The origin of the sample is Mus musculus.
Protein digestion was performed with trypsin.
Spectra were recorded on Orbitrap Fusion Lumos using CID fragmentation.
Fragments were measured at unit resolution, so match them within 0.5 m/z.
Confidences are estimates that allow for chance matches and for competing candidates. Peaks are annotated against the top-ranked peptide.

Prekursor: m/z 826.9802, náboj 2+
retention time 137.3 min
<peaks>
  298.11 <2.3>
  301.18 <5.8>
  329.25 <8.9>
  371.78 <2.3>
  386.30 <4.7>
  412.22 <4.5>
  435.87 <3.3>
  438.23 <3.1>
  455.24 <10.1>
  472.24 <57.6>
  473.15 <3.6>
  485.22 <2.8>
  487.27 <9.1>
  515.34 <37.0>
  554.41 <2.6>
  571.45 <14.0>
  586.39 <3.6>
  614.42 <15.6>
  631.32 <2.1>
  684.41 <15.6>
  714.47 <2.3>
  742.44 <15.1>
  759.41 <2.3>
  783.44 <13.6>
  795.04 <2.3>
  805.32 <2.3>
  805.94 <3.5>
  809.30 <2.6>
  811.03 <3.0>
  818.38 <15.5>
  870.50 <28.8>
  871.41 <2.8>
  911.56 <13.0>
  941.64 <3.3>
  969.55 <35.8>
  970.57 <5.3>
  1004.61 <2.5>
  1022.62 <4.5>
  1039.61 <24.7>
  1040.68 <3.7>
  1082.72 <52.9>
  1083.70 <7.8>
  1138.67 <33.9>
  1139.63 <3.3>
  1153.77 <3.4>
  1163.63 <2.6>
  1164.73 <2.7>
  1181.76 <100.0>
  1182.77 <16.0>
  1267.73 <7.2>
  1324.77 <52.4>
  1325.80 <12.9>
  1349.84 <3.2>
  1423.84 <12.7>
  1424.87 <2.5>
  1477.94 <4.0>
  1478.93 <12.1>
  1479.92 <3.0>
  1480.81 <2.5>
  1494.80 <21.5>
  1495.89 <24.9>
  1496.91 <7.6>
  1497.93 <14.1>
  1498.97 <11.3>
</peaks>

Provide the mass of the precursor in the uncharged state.
It is 1651.946 Da, since (m/z − 1.00728) × 2 gives that value.

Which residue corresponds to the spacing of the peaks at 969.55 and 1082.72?
Spacing 113.17 -> leucine or isoleucine (L/I), residue mass 113.08.

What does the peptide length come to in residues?
It has 13 residues.

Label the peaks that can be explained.
y4 at 472.24, y5 +V at 571.45, y6 +L at 684.41, y7 +V at 783.44, y8 +Q at 911.56, y9 +Q at 1039.61, y10 +V at 1138.67, y11 +E at 1267.73, y12 +G at 1324.77, b1 +[TMT6plex]-V at 329.25, b2 +G at 386.30, b3 +E at 515.34, b4 +V at 614.42, b5 +Q at 742.44, b6 +Q at 870.50, b7 +V at 969.55, b8 +L at 1082.72, b9 +V at 1181.76, b11 +PA at 1349.84, b12 +E at 1478.93, y4-NH3 at 455.24, y5-NH3 at 554.41, y9-NH3 at 1022.62, b9-H2O at 1163.63, b9-NH3 at 1164.73, a1 at 301.18, a3 at 487.27, a4 at 586.39, a5 at 714.47, a7 at 941.64, a9 at 1153.77, y4 isotope at 473.15, b6 isotope at 871.41, b7 isotope at 970.57, y9 isotope at 1040.68, b8 isotope at 1083.70, y10 isotope at 1139.63, b9 isotope at 1182.77, y12 isotope at 1325.80, b12 isotope at 1479.92

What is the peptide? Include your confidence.
[TMT6plex]-VGEVQQVLVPAER
ID confidence: very high